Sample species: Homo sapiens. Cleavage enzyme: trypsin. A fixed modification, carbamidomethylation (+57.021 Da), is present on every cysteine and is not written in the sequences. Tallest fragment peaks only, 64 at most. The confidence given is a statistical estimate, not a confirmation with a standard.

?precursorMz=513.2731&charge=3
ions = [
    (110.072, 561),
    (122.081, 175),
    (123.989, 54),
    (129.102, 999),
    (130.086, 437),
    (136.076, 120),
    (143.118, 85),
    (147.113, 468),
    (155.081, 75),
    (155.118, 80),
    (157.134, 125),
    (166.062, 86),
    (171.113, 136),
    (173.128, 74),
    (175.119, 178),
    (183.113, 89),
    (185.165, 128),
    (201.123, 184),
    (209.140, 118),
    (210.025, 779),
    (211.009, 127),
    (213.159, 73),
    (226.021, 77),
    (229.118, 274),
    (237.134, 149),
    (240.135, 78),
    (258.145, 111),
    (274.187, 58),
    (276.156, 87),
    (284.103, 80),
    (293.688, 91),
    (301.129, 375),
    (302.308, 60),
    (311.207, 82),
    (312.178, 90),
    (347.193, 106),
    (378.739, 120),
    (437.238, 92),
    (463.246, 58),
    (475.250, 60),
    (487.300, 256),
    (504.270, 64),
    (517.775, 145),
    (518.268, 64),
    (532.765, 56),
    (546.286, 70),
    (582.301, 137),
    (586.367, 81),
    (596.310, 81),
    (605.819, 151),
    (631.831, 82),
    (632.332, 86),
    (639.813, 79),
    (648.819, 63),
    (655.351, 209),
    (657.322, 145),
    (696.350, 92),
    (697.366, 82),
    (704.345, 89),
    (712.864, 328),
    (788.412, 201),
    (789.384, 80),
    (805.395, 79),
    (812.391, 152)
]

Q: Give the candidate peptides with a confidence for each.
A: IDVHRKENAGAAEK 0.99

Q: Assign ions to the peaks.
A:
ion	m/z
imm(H)	110.072
y1-H2O	129.102
y1-NH3	130.086
y1	147.113
a2	201.123
b2	229.118
y2-H2O	258.145
y2	276.156
y3	347.193
y12^3	437.238
y5	475.250
y6	546.286
b11^2	596.310
y11^2	605.819
b12^2	631.831
b12^2 isotope	632.332
y12^2	655.351
b13^2	696.350
y13-NH3^2	704.345
y13^2	712.864
y8	789.384